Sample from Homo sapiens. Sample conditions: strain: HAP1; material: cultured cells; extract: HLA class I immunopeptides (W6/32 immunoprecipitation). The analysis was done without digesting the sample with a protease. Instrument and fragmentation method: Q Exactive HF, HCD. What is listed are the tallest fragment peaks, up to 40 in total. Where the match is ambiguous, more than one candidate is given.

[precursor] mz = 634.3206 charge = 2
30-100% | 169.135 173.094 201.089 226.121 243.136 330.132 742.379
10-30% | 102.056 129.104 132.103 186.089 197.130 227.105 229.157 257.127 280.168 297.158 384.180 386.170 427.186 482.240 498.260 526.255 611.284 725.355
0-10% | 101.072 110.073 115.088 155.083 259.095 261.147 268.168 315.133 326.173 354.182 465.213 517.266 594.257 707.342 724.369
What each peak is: 101.072 Imm-Q; 102.056 Imm-E; 132.103 y1; 169.135 int(PV-CO); 173.094 a2; 186.089 int(GQ); 197.130 int(PV); 201.089 b2; 226.121 int(PQ); 227.105 int(EP); 243.136 y2-H2O; 257.127 int(QAG); 259.095 int(EE); 261.147 y2; 297.158 int(PQA); 315.133 int(GQE); 326.173 int(EPV); 330.132 b3; 354.182 int(PQAG); 386.170 int(AGQE); 427.186 b4; 482.240 int(PQAGQ); 498.260 a5; 517.266 y5; 526.255 b5; 611.284 int(PQAGQE); 724.369 y7-H2O; 725.355 y7-NH3; 742.379 y7
First choice: AEEPVPQAGQEL
Confidence in the match: very high, 99%
PTMs: none
Monoisotopic mass: 1266.6092 Da
Matched intensity: 87%
Bonds covered: 7 of 11
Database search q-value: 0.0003
Protein match: Nicotinate phosphoribosyltransferase (NAPRT, Q6XQN6)
Precursor neutral mass: 1266.627 Da